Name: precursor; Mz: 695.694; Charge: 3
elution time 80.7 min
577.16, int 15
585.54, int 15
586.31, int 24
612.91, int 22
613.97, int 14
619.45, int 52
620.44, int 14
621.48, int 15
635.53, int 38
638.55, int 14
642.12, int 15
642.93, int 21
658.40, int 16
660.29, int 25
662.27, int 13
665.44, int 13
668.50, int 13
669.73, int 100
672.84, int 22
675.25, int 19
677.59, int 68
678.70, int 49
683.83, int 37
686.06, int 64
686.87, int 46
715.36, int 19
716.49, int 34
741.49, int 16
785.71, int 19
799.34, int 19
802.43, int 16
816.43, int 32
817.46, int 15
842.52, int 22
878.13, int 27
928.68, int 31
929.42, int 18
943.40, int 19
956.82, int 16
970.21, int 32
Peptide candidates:
#1 ATPAHPTYAEMVTEAIAALK (confidence 0.80)
Measured neutral mass: 2084.060 Da
Explained peaks:
  586.31 y6
  635.53 b12^2+
  686.06 b13^2+
  715.36 y7
  816.43 y8
  817.46 y8 isotope
  842.52 b16^2+
  878.13 b17^2+
  970.21 b19^2+

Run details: The peptides come from proteins digested with trypsin. Peptides were fragmented with CID. Expect fragment mass errors of up to 0.5 m/z.